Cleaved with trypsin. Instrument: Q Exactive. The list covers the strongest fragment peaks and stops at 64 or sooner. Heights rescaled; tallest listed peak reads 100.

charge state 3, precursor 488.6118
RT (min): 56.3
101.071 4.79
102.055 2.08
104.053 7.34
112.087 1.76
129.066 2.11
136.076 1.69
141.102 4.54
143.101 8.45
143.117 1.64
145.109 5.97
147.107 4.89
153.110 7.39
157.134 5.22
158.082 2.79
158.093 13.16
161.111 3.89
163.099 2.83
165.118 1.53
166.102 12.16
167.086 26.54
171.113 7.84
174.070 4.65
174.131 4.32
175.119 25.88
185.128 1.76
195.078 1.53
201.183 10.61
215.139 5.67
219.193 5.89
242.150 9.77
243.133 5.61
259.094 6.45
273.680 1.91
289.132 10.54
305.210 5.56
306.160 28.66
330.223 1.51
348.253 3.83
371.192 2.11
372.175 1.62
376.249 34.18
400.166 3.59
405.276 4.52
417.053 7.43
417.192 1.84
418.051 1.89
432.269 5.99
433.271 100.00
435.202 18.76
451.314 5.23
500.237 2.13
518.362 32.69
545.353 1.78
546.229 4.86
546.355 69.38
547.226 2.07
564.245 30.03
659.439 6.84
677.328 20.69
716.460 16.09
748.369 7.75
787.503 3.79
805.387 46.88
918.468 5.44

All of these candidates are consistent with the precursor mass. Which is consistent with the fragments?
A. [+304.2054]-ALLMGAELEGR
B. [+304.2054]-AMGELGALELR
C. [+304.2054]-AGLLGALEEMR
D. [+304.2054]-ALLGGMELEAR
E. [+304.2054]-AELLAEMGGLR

C, [+304.2054]-AGLLGALEEMR.

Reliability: 99%
Fragment assignments: 101.07: int GA-CO, 102.06: immonium E, 104.05: immonium M, 112.09: immonium R-NH3, 129.07: int GA, 143.12: int GL-CO, 157.13: int AL-CO, 158.09: y1-NH3, 171.11: int GL, 175.12: y1, 185.13: int AL, 215.14: int LE-CO, 242.15: int LGA, 243.13: int LE, 259.09: int EE, 289.13: y2-NH3, 305.21: whole tag, 306.16: y2, 348.25: a1, 371.19: int GALE, 372.18: int LEE, 376.25: b1, 405.28: a2, 417.19: y3-H2O, 433.27: b2, 435.20: y3, 518.36: a3, 546.23: y4-H2O, 546.36: b3, 564.25: y4, 659.44: b4, 677.33: y5, 716.46: b5, 748.37: y6, 787.50: b6, 805.39: y7, 918.47: y8